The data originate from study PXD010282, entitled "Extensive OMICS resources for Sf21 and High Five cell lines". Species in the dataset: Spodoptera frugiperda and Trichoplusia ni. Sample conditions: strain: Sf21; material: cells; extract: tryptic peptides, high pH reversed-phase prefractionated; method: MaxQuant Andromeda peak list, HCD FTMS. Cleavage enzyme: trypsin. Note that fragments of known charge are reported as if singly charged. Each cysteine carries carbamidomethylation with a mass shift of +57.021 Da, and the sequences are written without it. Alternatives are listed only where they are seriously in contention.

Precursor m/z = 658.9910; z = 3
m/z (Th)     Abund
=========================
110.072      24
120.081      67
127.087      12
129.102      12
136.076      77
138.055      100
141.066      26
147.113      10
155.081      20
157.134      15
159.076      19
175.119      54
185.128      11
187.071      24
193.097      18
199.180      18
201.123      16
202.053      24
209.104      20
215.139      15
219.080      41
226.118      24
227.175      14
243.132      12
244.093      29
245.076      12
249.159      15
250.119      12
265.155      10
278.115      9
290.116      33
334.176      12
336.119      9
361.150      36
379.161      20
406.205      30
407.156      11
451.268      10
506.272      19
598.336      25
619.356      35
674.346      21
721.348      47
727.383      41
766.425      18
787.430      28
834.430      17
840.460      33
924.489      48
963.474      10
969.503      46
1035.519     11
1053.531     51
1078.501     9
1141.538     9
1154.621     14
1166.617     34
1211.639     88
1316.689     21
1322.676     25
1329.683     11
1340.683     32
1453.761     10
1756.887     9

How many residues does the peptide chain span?
Residues: 16.

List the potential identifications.
1) AM(ox)ALENYIEHLQELER | 0.99

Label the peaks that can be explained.
175.119 -> y_1 | 674.346 -> y_5 | 787.430 -> y_6 | 924.489 -> y_7 | 1053.531 -> y_8 | 1166.617 -> y_9 | 1329.683 -> y_10 | 1756.887 -> y_14 | 219.080 -> b_2 | 290.116 -> b_3 | 1035.519 -> y_8-H2O | 834.430 -> y_13-H2O++ | 155.081 -> b_2-CH4SO | 226.118 -> b_3-CH4SO | 407.156 -> internal-ENY | 110.072 -> immonium H | 136.076 -> immonium Y

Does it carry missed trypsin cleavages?
None.